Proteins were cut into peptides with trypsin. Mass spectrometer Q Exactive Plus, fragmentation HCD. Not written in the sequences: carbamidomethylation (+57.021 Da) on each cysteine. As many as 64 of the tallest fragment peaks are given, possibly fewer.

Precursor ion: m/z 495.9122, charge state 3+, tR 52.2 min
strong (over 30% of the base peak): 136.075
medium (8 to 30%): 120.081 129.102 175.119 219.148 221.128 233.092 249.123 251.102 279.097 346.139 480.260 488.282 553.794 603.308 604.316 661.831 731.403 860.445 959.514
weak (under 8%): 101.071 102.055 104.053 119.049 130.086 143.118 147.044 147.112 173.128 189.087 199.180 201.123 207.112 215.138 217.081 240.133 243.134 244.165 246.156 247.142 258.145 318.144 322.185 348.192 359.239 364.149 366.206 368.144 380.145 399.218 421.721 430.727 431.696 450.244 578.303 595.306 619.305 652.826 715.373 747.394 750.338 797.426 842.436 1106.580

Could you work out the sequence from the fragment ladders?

Precursor m/z = 495.9122, charge = 3+, neutral mass = 1484.715 Da.

y-ion series, C-terminus onward, starting at 19.018 (water plus a proton):
y1 175.119: +156.101 = R
y2 246.156: +71.037 = A
y3 359.239: +113.083 = L/I
y4 488.282: +129.043 = E
y5 603.308: +115.026 = D
y6 731.403: +128.095 = K
y7 860.445: +129.042 = E
y8 959.514: +99.069 = V
y9 1106.580: +147.066 = F
Beyond the last y ion, up to the whole peptide (MH+): 379.14 = a gap, left open

Here is the b series, read from the N-terminus and starting from a proton (1.007):
b2 279.097: +278.090 = possibly D + Y, or F + M, or M + M(+15.99)
b3 380.145: +101.048 = T

Putting the steps together: {278.090}TFVEKDELAR. This is not a full sequence. Each L may be isoleucine.

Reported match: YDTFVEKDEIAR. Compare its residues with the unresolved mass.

YD accounts for the 278.090 gap (calc. 278.090).
Whole peptide: calculated 1484.715 Da, measured 1484.715.

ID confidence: secure, 99%
Fragment annotation:
Imm-Y 136.075
y7 860.445
Imm-F 120.081
y10++ 604.316
y11++ 661.831
y5 603.308
y6 731.403
int TF-CO 221.128
y8++ 480.260
a2 251.102
y8 959.514
y1 175.119
int TF 249.123
b2 279.097
y9++ 553.794
int DTF-H2O 346.139
y4 488.282
int FV-CO 219.148
y11-H2O++ 652.826
y7-H2O++ 421.721
y6++ 366.206
y3 359.239
y2 246.156
int EI-CO 215.138
int EK-H2O 240.133
int DTF 364.149
y7++ 430.727
int DT 217.081
int FV 247.142
y7-H2O 842.436
Imm-E 102.055
int DT-CO 189.087
y9 1106.580
int EK 258.145
b3 380.145
int TFV 348.192
int EI 243.134